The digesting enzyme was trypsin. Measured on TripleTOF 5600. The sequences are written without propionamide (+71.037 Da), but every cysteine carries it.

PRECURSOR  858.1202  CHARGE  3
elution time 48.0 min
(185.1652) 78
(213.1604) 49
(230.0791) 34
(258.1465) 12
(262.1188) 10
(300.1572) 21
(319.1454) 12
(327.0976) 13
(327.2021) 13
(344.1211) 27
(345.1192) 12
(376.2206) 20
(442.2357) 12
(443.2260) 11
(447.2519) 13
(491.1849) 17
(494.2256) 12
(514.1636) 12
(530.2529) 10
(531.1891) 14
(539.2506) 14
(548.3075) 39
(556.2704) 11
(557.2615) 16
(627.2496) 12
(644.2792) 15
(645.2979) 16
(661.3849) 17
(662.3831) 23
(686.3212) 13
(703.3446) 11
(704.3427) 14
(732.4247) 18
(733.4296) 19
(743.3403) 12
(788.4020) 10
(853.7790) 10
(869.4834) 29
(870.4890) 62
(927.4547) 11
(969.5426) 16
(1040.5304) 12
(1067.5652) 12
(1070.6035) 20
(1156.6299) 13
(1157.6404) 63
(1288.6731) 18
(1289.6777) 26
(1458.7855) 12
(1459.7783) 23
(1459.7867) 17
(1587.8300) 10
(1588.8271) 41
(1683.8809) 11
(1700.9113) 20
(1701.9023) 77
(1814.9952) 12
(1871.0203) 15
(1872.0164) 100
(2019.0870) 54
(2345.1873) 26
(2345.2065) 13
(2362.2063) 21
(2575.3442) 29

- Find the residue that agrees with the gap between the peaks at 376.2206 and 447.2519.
  The peaks are 71.0313 apart, matching alanine (A) with residue mass 71.0371.

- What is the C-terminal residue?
  Lysine (K).

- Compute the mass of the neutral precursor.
  With 1.00728 as the proton mass, (m/z − 1.00728) × 3 = 2571.339 Da.

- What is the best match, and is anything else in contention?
  VINDNFGIIEGLMSTVHAITATQK
Confidence: 99%

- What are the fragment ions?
    185.17 a(2)
  213.16 b(2)
  258.15 y(2)-NH3
  300.16 int IEG
  327.20 b(3)
  344.12 int NDN
  376.22 y(3)
  442.24 b(4)
  447.25 y(4)
  491.18 int NDNF
  539.25 b(5)-NH3
  548.31 y(5)
  556.27 b(5)
  661.38 y(6)
  686.32 b(6)-NH3
  703.34 b(6)
  732.42 y(7)
  743.34 b(7)-NH3
  869.48 y(8)
  1156.63 y(11)

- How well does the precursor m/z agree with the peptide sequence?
  m/z (calc) = 858.1195; error = +0.8 ppm.

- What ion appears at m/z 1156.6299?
  m/z 1156.6299 = y(11); the last 11 residues (STVHAITATQK), charge 1+.

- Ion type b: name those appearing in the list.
  b2, b3, b4, b5 and b6.

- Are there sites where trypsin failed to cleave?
  None present.